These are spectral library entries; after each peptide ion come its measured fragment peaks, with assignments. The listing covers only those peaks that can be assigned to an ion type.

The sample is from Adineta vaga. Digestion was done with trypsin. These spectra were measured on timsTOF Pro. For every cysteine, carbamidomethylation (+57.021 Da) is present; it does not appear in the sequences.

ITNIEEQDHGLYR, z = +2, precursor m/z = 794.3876
311.170 3 b3-H2O
329.180 4 b3
645.346 7 y5
760.373 3 y6
888.434 5 y7
1017.480 8 y8
1128.512 4 y9-H2O
1146.515 11 y9
1259.603 5 y10
1373.648 12 y11
1456.675 6 y12-H2O
1474.697 14 y12
1587.779 100 p
Estimated confidence: strong

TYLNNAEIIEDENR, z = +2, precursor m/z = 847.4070
237.123 5 a2
533.229 5 y4
589.267 8 b5-NH3
606.288 7 b5
660.300 11 b6-NH3
662.273 13 y5
677.323 8 b6
775.360 37 y6
789.342 8 b7-NH3
888.440 20 y7
901.432 10 b8-H2O
919.453 5 b8
1017.484 16 y8
1018.491 18 y8+i
1088.527 13 y9
1202.574 13 y10
1316.610 6 y11
1317.613 8 y11+i
1429.690 16 y12
1693.795 100 p
Estimated confidence: very strong

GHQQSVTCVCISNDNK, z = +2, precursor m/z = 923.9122
323.147 1 b3
451.202 1 b4
490.223 1 y4
538.238 1 b5
577.253 1 y5
619.297 3 b6-H2O
637.296 2 b6
690.345 2 y6
826.872 2 y14²⁺
850.366 3 y7
914.899 4 p-H2O²⁺
949.435 1 y8
997.451 3 b9
1109.476 2 y9
1210.518 3 y10
1396.624 1 y12
1789.781 1 y15
1846.819 100 p
Estimated confidence: very strong